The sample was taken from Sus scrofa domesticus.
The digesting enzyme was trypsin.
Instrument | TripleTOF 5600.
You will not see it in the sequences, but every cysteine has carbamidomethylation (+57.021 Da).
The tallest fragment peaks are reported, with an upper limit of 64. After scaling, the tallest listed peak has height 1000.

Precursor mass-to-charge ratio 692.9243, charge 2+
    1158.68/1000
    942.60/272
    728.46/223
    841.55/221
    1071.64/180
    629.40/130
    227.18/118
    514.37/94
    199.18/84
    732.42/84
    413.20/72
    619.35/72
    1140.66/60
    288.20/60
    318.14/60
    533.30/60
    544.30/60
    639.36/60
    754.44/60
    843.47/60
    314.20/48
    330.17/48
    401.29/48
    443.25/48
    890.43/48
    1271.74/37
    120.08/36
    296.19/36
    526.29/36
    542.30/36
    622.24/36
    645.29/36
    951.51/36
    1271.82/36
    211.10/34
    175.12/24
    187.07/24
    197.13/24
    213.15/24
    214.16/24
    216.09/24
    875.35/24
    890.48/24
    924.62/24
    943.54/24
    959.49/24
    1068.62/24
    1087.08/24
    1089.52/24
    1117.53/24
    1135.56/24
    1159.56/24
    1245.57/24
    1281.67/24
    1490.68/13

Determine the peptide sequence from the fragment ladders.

The 2+ precursor at m/z 692.9243 corresponds to a neutral mass of 1383.834 Da.

y series, read from the C-terminus, starting from water plus a proton (19.018):
y1 175.12: +156.10 = R
y2 288.20: +113.08 = L/I
y3 401.29: +113.09 = L/I
y4 514.37: +113.08 = L/I
y5 629.40: +115.03 = D
y6 728.46: +99.06 = V
y7 841.55: +113.09 = L/I
y8 942.60: +101.05 = T
y9 1071.64: +129.04 = E
y10 1158.68: +87.04 = S
y11 1271.74: +113.06 = L/I
From the end of the y ladder to the whole peptide (MH+): 113.10 = L/I

b ions: N-terminus first, starting mass one proton (1.007):
b2 227.18: +226.17 = maybe L/I + L/I
b3 314.20: +87.02 = S
b4 443.25: +129.05 = E
b5 544.30: +101.05 = T

ILSETIVDLILR, calculated mass 1383.834 Da, is the peptide that was matched. Note that the steps do not separate L from I.

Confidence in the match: almost certain, 99%
Annotation: 175.12 -> y1, 199.18 -> a2, 227.18 -> b2, 288.20 -> y2, 296.19 -> b3-18, 314.20 -> b3, 401.29 -> y3, 443.25 -> b4, 514.37 -> y4, 526.29 -> b5-18, 544.30 -> b5, 629.40 -> y5, 639.36 -> b6-18, 728.46 -> y6, 841.55 -> y7, 942.60 -> y8, 1071.64 -> y9, 1140.66 -> y10-18, 1158.68 -> y10, 1271.74 -> y11